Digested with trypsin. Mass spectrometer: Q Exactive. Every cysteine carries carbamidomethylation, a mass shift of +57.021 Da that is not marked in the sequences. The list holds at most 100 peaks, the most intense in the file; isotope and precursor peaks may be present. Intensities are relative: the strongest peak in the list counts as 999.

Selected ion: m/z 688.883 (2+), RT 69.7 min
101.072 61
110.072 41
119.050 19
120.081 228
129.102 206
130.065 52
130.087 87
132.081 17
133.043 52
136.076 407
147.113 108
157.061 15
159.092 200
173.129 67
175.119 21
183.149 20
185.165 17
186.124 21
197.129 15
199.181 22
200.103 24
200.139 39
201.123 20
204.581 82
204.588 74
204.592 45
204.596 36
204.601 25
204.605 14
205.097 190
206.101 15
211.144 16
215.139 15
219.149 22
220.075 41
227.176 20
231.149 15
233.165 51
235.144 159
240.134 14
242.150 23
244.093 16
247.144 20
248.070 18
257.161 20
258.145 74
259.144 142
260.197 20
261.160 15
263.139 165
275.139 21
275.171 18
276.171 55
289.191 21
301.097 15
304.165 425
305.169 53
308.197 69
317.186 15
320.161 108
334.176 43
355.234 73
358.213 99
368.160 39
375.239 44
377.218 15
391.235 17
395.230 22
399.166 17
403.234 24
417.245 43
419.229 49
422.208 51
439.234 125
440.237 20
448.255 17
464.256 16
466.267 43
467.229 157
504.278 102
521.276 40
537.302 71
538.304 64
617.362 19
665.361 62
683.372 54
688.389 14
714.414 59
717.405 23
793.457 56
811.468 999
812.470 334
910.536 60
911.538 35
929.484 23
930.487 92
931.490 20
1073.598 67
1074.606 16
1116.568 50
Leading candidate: FGVYVPPISAAQK - almost certain, 99%
Elemental formula: C66H101N15O17
Calculated mass: 1375.7500 Da
Explained intensity: 69%
Cleavages seen: 10 of 12
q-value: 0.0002
Observed mass: 1375.751 Da
Interpreted peaks: 101.072 Q immonium, 120.081 F immonium, 129.102 y1-18, 130.087 y1-17, 136.076 Y immonium, 147.113 y1, 173.129 internal IS-28, 183.149 internal PI-28, 197.129 internal VP, 200.103 internal AQ, 201.123 internal IS, 205.097 b2, 206.101 b2 M+1, 211.144 internal PI, 235.144 internal VY-28, 257.161 y2-18, 258.145 y2-17, 263.139 internal VY, 275.171 y2, 276.171 a3, 304.165 b3, 305.169 b3 M+1, 308.197 internal PPI, 320.161 internal GVY, 395.230 internal PPIS, 417.245 y4, 419.229 internal GVYV, 439.234 a4, 440.237 a4 M+1, 466.267 internal PPISA, 467.229 b4, 504.278 y5, 537.302 y10^2+, 617.362 y6, 714.414 y7, 793.457 y8-18, 811.468 y8, 812.470 y8 M+1, 910.536 y9, 911.538 y9 M+1, 1073.598 y10, 1074.606 y10 M+1